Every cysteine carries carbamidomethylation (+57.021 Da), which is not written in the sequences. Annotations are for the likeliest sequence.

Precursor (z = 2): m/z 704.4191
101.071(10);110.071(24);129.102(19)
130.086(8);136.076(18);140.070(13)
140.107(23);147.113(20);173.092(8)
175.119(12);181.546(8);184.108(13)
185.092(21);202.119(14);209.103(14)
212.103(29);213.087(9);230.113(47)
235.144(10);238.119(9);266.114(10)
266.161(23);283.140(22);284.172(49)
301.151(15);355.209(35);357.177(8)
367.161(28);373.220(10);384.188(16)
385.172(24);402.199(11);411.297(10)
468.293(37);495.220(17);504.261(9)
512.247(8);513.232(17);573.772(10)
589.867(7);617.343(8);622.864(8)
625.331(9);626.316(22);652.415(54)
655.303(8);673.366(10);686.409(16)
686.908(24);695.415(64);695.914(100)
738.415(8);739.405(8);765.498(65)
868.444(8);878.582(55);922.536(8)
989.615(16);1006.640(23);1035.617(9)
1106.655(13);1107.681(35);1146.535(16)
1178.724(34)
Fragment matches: 147.113 -> y1, 284.172 -> y2, 355.209 -> y3, 468.293 -> y4, 652.415 -> y5, 765.498 -> y6, 878.582 -> y7, 1006.640 -> y8, 1107.681 -> y9, 1178.724 -> y10, 589.867 -> y10 2+, 230.113 -> b2, 301.151 -> b3, 402.199 -> b4, 129.102 -> y1-H2O, 130.086 -> y1-NH3, 266.161 -> y2-H2O, 989.615 -> y8-NH3, 212.103 -> b2-H2O, 213.087 -> b2-NH3, 283.140 -> b3-H2O, 384.188 -> b4-H2O, 385.172 -> b4-NH3, 512.247 -> b5-H2O, 513.232 -> b5-NH3, 625.331 -> b6-H2O, 626.316 -> b6-NH3, 738.415 -> b7-H2O, 739.405 -> b7-NH3, 922.536 -> b8-H2O, 1035.617 -> b9-H2O, 1106.655 -> b10-H2O, 101.071 -> a1, 202.119 -> a2, 695.415 -> precursor-H2O 2+, 173.092 -> int(TA), 209.103 -> int(AH), 411.297 -> int(LLK(+56.03)), 110.071 -> immonium H, 695.914 -> precursor-H2O 2+ M+1
Proposed peptide: QTATQLLK(+56.03)LAHK
Chance of being right: 90%
Mods: propionylation on K8
Monoisotopic mass: 1406.8245 Da
Precursor error: -0.6 ppm
Explained intensity: 76%
From protein: Large ribosomal subunit protein eL8 (RPL7A, P62424)
Position in protein: 90-101
Neutral mass: 1406.824 Da
Order not fixed by the main ion series: Q1-T2

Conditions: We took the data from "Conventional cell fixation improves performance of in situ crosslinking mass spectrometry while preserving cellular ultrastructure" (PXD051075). The study's record names Escherichia coli and Homo sapiens. Protease used: trypsin. The measurements used Orbitrap Eclipse as the mass spectrometer and HCD for fragmentation.